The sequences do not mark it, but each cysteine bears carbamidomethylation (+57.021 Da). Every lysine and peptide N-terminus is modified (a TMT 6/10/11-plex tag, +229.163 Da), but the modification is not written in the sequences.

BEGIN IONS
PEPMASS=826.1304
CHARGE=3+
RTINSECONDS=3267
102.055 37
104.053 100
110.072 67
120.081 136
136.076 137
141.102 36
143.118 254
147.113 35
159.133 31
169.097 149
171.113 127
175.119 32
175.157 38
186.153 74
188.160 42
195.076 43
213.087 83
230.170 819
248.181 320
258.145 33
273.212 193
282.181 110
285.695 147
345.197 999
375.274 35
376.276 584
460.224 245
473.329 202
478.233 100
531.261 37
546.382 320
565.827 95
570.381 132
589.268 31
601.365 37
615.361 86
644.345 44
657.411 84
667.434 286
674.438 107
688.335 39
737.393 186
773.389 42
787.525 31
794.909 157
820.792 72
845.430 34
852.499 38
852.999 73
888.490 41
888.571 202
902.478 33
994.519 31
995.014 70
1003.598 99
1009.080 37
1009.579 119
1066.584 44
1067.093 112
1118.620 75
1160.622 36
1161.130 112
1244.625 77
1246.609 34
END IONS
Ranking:
* N(deam)DALEKVEDDTLQGLK (0.99)
Molecular formula: C99[13C]12H185N22[15N]3O37 | Bonds covered: 15 of 15 | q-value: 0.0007 | Source protein: Very long-chain specific acyl-CoA dehydrogenase, mitochondrial (Acadvl, P50544) | Residues: 123-138 | Species: Mus musculus
Ions assigned: [(376.276, "y1"), (546.382, "y3"), (674.438, "y4"), (787.525, "y5"), (888.571, "y6"), (1003.598, "y7"), (1118.620, "y8"), (852.499, "y11(2+)"), (1009.080, "y14(2+)"), (345.197, "b1"), (460.224, "b2"), (531.261, "b3"), (644.345, "b4"), (773.389, "b5"), (565.827, "b6(2+)"), (615.361, "b7(2+)"), (737.393, "b9(2+)"), (794.909, "b10(2+)"), (845.430, "b11(2+)"), (994.519, "b14(2+)"), (657.411, "y4-NH3"), (143.118, "GL-CO internal"), (171.113, "GL internal"), (102.055, "Imm-E"), (230.170, "whole tag"), (852.999, "y11(2+) isotope"), (995.014, "b14(2+) isotope")]

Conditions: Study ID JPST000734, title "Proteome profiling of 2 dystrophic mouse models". Sample origin: Mus musculus. Experimental condition: strain: C57BL/6 background; material: tibialis anterior muscle; health: mixed: healthy and Duchenne muscular dystrophy models; multiplexed genotypes: wild type, mdx, mdx52 (3 mice each); fraction: IEF fraction 06. Proteolytic enzyme: trypsin. Acquired on Q Exactive with HCD.